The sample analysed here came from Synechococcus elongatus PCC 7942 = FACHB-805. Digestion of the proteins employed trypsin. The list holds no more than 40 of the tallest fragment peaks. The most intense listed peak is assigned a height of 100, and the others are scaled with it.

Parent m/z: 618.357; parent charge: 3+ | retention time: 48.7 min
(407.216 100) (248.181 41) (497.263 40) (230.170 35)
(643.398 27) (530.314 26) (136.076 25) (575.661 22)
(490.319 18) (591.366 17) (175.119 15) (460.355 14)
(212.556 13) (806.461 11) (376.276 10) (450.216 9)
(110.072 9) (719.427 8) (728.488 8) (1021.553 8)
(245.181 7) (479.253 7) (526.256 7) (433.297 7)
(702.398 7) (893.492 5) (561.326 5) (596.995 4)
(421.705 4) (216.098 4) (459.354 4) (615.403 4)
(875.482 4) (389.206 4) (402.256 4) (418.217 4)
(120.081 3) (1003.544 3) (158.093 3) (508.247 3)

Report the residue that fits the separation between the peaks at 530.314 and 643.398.
The peaks are 113.084 apart, matching leucine or isoleucine (L/I) with residue mass 113.084.

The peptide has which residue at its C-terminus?
K, lysine.

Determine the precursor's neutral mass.
From (m/z − 1.00728) × 3 we get 1852.049 Da.

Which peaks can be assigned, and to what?
y1 +K(+229.16) (376.28) | y2 +G (433.30) | y3 +G (490.32) | y4 +T (591.37) | y5 +Q (719.43) | b2 +(+229.16)-TA (402.26) | b3 +Q (530.31) | b4 +I (643.40) | b5 +Y (806.46) | b6 +S (893.49) | b7 +Q (1021.55) | y5-NH3 (702.40) | b6-H2O (875.48) | b7-H2O (1003.54) | a4 (615.40) | internal-TGG (216.10) | Imm-Y (136.08) | intact tag (230.17)

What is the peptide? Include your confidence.
(+229.16)-TAQIYSQIQTGGK(+229.16)
Certainty: very high, 99%

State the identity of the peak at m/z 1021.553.
The peak at m/z 1021.553 is the ion b7, which here means the first 7 residues (TAQIYSQ), charge 1+.

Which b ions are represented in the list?
b2, b3, b4, b5, b6 and b7.